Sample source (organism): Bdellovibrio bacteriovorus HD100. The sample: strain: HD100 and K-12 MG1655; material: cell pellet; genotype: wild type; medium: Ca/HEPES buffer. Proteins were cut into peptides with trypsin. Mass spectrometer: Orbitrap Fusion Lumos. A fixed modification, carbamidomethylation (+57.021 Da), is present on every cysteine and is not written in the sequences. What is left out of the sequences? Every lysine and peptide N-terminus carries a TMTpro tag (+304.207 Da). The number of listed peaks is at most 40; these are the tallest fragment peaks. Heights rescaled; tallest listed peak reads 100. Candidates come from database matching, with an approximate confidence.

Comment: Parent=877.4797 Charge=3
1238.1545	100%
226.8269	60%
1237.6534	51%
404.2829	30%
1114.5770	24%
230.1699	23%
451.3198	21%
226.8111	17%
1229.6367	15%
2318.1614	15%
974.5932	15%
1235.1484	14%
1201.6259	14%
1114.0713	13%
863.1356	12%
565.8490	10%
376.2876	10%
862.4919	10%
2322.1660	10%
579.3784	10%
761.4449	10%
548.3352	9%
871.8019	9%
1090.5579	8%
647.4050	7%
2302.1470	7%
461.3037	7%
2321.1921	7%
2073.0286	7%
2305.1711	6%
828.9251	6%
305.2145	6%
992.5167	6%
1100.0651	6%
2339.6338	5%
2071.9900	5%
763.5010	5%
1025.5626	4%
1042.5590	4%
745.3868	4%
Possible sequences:
1. VGSVNTYNMTERPNALQK (0.99)
Modified residues: only the fixed ones
Molecular formula: C101[13C]14H190N28[15N]4O35S
Error: +1.1 ppm
Backbone bonds with an ion: 12 of 17
Source protein: Uncharacterized protein (Bd2243, Q6MKY3)
Location: 118-135
Taxon: Bdellovibrio bacteriovorus
Observed mass: 2629.417 Da
What each peak is: 451.32 is y1, 579.38 is y2, 763.50 is y4, 974.59 is y6, 565.85 is y7++, 992.52 is y14++, 1114.07 is y17++, 404.28 is b1, 461.30 is b2, 548.34 is b3, 647.41 is b4, 761.44 is b5, 862.49 is b6, 1025.56 is b7, 828.93 is b12++, 1090.56 is b17++, 376.29 is a1, 871.80 is p-NH3+++, 305.21 is intact tag, 1114.58 is y17++ isotope